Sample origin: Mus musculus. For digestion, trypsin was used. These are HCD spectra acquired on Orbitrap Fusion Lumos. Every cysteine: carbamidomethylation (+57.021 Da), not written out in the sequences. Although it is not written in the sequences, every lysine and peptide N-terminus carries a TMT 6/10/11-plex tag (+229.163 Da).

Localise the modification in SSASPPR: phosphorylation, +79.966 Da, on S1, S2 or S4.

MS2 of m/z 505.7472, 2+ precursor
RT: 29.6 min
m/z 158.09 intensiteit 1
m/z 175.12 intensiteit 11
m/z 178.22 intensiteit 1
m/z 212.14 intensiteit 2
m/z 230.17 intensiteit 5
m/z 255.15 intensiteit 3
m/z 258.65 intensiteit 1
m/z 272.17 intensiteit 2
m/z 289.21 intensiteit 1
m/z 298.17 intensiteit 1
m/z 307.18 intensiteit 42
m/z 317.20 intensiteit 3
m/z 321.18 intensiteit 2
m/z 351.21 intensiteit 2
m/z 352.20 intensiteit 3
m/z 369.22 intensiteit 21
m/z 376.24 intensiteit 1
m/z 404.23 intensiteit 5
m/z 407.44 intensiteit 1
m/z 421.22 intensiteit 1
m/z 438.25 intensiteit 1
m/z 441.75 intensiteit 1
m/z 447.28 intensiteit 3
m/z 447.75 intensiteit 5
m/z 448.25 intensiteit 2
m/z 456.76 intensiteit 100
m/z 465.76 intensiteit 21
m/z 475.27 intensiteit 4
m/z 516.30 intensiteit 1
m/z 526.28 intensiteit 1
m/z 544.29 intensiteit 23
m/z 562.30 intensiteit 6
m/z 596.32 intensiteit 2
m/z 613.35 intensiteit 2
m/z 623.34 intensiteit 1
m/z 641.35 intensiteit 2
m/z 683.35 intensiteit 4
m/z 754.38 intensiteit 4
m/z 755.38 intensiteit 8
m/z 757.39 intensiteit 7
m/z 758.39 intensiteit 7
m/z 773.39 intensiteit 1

The modification is located at S4, i.e. SSAS[Phospho]PPR. Looking at b2 at 404.23 and b3 at 475.27, the match is with S4, not with S2. Ion(s) b1 at 317.20, b2 at 404.23 and b3 at 475.27: match for S4, no match for S1.

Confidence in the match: very high
What each peak is:
y1 +R 175.12
y2 +P 272.17
y3 +P 369.22
b1 +S 317.20
b2 +S 404.23
b3 +A 475.27
y1-NH3 158.09
y2-NH3 255.15
y3-H2O 351.21
y3-NH3 352.20
y4-H3PO4 438.25
y6-H3PO4 596.32
b4-H3PO4 544.29
b5-H3PO4 641.35
a1 289.21
a2 376.24
a3 447.28
p-H3PO4²⁺ 456.76
whole tag 230.17